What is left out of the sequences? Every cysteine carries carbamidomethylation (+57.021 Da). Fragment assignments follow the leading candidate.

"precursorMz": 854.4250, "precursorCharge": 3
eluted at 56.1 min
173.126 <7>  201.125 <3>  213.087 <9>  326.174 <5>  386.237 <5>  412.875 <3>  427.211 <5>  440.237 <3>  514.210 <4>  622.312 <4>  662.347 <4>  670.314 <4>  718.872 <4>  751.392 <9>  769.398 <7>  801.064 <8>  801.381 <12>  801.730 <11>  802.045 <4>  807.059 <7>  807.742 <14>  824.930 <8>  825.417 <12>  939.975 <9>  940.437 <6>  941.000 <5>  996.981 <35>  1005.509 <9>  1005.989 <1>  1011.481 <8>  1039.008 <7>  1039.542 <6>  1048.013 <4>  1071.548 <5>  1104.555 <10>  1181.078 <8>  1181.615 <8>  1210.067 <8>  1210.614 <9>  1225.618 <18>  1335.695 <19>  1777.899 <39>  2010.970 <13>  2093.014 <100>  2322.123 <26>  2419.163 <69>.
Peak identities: [(751.392, "y13^2"), (824.930, "y14^2 +F"), (1777.899, "y15 +E"), (939.975, "y16^2 +T"), (996.981, "y17^2 +N"), (2322.123, "y20 +DIT"), (2419.163, "y21 +P"), (1039.008, "y18-NH3^2"), (326.174, "int PDI")]
Suggested sequence: AAPDITNTEFFPTLSAARPEEQR (confidence 0.90)
Mods: none
Chemical formula: C112H173N31O38
Calculated monoisotopic mass: 2560.2558 Da
Precursor mass error: -1.0 ppm
Cleavages seen: 7 of 22
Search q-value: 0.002
Residues the ladder does not order: D4-T6, F11-R23

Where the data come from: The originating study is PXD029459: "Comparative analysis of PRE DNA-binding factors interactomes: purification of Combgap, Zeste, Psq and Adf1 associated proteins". Origin (species): Drosophila melanogaster. The sample: strain: S2 cells; material: nuclear extract; extract: immunoprecipitation eluate. The enzyme used for digestion was trypsin. Spectra were acquired on Orbitrap Fusion Lumos.